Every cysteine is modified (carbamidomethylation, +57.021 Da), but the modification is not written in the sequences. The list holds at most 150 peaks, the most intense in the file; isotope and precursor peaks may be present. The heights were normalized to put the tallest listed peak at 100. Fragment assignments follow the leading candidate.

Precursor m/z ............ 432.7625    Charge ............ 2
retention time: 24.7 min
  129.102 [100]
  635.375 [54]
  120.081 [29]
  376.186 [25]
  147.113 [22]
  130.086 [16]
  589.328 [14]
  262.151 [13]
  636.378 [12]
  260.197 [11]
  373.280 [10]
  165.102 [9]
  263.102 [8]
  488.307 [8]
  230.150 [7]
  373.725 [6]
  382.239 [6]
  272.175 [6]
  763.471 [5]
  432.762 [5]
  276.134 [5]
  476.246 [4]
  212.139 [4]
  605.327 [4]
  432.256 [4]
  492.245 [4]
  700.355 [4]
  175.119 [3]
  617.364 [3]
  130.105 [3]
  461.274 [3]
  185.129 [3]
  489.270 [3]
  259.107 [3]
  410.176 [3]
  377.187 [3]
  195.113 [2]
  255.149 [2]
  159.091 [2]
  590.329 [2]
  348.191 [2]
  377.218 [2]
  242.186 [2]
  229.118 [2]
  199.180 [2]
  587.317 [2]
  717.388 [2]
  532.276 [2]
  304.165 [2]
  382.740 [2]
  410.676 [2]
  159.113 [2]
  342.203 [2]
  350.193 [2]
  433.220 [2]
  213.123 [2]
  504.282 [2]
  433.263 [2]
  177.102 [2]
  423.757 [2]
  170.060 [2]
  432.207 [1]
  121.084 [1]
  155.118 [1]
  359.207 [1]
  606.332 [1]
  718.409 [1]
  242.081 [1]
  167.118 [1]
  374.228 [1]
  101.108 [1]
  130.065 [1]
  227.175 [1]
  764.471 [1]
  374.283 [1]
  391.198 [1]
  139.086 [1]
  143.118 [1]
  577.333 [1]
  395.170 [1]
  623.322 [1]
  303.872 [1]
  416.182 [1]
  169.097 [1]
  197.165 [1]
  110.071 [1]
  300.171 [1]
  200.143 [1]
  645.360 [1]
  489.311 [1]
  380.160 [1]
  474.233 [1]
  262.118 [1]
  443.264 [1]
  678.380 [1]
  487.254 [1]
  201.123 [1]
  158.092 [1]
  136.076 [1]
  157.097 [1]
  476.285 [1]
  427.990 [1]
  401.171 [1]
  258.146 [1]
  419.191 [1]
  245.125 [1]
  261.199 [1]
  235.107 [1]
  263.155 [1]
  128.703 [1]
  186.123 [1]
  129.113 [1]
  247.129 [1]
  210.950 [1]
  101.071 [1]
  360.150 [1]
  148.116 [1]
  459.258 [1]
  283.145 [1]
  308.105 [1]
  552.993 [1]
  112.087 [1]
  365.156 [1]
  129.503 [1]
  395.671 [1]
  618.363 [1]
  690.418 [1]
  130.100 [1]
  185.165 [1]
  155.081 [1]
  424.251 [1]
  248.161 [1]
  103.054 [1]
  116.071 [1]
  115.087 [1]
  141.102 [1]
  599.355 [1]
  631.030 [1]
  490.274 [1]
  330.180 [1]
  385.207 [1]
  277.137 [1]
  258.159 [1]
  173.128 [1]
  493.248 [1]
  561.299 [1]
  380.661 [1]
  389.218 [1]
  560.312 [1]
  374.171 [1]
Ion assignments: 101.108 = imm. K, 120.081 = imm. F, 121.084 = imm. F M+1, 129.102 = y1-H2O+, 130.086 = y1-NH3+, 147.113 = y1+, 148.116 = y1+ M+1, 199.180 = internal LL-CO, 201.123 = internal DL-CO, 212.139 = b2-H2O+, 213.123 = b2-NH3+, 227.175 = internal LL, 229.118 = internal DL, 230.150 = b2+, 235.107 = internal FD-CO, 242.186 = y2-H2O+, 260.197 = y2+, 261.199 = y2+ M+1, 263.102 = internal FD, 342.203 = internal DLL, 359.207 = b3-H2O+, 373.280 = y3+, 373.725 = y6-NH3++, 374.228 = y6-NH3++ M+1, 376.186 = internal FDL, 377.187 = internal FDL M+1, 377.218 = b3+, 382.239 = y6++, 382.740 = y6++ M+1, 391.198 = internal KFD, 423.757 = parent-H2O++, 424.251 = parent-NH3++, 432.762 = parent++, 433.263 = parent++ M+1, 474.233 = b4-H2O+, 488.307 = y4+, 489.270 = internal FDLL, 489.311 = y4+ M+1, 490.274 = internal FDLL M+1, 492.245 = b4+, 493.248 = b4+ M+1, 504.282 = internal KFDL, 577.333 = a5+, 587.317 = b5-H2O+, 605.327 = b5+, 606.332 = b5+ M+1, 617.364 = y5-H2O+, 618.363 = y5-H2O+ M+1, 635.375 = y5+, 636.378 = y5+ M+1, 690.418 = a6+, 718.409 = b6+, 763.471 = y6+, 764.471 = y6+ M+1
Best match: TKFDLLK - very strong, 99%
PTMs: none; Molecular formula: C41H69N9O11; Theoretical neutral mass: 863.5117 Da; Precursor mass error: -1.4 ppm; Explained intensity: 72%; Cleavages seen: 6 of 6; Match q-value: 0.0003; Species: Homo sapiens

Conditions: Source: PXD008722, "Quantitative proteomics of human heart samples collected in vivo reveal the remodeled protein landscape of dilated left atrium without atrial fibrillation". Sample organism: Homo sapiens. Recorded for this sample: material: right atrium biopsy; clinical group: mitral valve regurgitation; fraction: 8. The protein sample was treated with trypsin for digestion. Instrument: Q Exactive (fragmentation by HCD).